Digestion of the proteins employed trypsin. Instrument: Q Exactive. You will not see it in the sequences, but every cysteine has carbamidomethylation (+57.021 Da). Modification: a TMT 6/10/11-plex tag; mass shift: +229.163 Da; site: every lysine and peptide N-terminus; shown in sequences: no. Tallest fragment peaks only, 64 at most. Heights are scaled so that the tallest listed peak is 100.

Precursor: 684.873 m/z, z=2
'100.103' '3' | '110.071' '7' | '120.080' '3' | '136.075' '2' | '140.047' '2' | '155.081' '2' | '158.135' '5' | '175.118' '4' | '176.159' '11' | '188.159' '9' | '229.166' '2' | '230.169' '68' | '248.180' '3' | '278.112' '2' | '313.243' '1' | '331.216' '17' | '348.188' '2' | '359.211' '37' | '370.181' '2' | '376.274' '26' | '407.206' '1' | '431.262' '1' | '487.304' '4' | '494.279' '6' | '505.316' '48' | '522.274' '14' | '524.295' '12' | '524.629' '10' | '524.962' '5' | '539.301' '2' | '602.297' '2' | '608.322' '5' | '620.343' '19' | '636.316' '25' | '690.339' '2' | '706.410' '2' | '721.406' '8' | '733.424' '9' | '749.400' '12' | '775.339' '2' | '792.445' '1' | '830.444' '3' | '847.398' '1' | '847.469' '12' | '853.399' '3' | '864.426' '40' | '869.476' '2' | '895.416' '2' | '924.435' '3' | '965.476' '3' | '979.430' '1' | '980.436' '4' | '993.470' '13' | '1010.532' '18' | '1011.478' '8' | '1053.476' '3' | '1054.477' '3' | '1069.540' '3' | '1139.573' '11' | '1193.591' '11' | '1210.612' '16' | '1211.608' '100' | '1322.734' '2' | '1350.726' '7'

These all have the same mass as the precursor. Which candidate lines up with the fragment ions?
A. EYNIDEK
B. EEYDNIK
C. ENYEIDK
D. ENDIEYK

Answer A: EYNIDEK. Ion types: b and y; matched: 12 for A, 4 for B, 6 for C and 4 for D.

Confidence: 99%
Explained peaks:
136.08	Imm-Y
230.17	cleaved tag
278.11	internal YN
331.22	a1
359.21	b1
376.27	y1
487.30	y2-H2O
494.28	a2
505.32	y2
522.27	b2
608.32	a3
620.34	y3
636.32	b3
721.41	a4
733.42	y4
749.40	b4
830.44	y5-NH3
847.40	b5-NH3
847.47	y5
864.43	b5
965.48	a6
993.47	b6
1010.53	y6